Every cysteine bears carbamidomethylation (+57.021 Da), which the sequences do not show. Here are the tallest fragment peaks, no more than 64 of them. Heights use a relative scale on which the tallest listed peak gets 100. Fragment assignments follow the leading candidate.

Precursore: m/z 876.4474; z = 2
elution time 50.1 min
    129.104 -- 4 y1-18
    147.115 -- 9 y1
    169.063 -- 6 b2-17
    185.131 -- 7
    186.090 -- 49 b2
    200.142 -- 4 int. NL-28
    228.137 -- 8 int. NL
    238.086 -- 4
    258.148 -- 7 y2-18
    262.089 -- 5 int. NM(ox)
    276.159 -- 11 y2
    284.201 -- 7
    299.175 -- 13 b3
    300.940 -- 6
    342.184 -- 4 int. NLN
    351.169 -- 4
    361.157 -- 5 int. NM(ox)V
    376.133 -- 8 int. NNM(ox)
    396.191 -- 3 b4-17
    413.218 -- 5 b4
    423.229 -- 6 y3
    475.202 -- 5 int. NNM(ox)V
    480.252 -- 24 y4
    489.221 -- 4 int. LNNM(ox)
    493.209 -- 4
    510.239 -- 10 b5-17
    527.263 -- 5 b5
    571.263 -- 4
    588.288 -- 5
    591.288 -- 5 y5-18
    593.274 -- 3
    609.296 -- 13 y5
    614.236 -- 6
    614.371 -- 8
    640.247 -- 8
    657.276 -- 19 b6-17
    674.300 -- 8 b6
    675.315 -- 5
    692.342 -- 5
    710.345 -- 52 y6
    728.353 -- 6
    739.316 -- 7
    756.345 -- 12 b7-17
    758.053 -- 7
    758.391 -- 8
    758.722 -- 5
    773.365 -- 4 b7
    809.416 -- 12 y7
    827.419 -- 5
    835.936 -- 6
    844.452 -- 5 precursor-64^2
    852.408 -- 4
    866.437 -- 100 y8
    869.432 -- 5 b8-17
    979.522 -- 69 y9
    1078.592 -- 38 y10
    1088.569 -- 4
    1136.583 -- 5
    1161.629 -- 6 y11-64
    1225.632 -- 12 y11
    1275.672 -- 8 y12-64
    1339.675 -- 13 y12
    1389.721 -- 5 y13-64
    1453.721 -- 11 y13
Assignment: ANLNNM(ox)VIGVTEGFEK
Certainty: very high, 99%
Calculated monoisotopic mass: 1750.8560 Da
Precursor error: +13.8 ppm
Matched intensity: 82%
Bond coverage: 14 of 15
Order taken from the database: A1-N2

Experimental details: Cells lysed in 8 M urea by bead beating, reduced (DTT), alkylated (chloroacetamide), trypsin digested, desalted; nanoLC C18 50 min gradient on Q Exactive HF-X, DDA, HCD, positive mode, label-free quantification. Sample conditions: material: bacterial cells; medium: meat simulation medium; time: exponential growth phase. Protein digestion was performed with trypsin. Spectra from Q Exactive HF-X, fragmentation method HCD.